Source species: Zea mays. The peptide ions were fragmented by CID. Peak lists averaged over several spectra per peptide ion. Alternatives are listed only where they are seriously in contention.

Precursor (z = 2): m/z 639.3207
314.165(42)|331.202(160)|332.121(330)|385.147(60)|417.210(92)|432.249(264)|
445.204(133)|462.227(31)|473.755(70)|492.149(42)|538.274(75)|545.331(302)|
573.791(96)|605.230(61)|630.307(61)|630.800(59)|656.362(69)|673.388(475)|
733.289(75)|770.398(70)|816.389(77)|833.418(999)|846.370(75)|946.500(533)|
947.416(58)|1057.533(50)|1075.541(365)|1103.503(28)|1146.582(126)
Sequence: MAELC[+57.0215]QLTGVR
Estimated probability: 99%
Other possibilities: none
Calculated mass: 1276.6268 Da; Share of listed intensity explained: 96%; Backbone bonds with an ion: 9 of 10; Residues the ladder does not order: G9-V10
Matched peaks:
* 331.202 = y3
* 432.249 = y4
* 545.331 = y5
* 673.388 = y6
* 833.418 = y7
* 417.210 = y7 2+
* 946.500 = y8
* 473.755 = y8 2+
* 1075.541 = y9
* 538.274 = y9 2+
* 1146.582 = y10
* 573.791 = y10 2+
* 332.121 = b3
* 445.204 = b4
* 605.230 = b5
* 733.289 = b6
* 846.370 = b7
* 947.416 = b8
* 1103.503 = b10
* 656.362 = y6-NH3
* 816.389 = y7-NH3
* 1057.533 = y9-H2O
* 630.307 = p-H2O 2+
* 630.800 = p-NH3 2+
* 314.165 = int AEL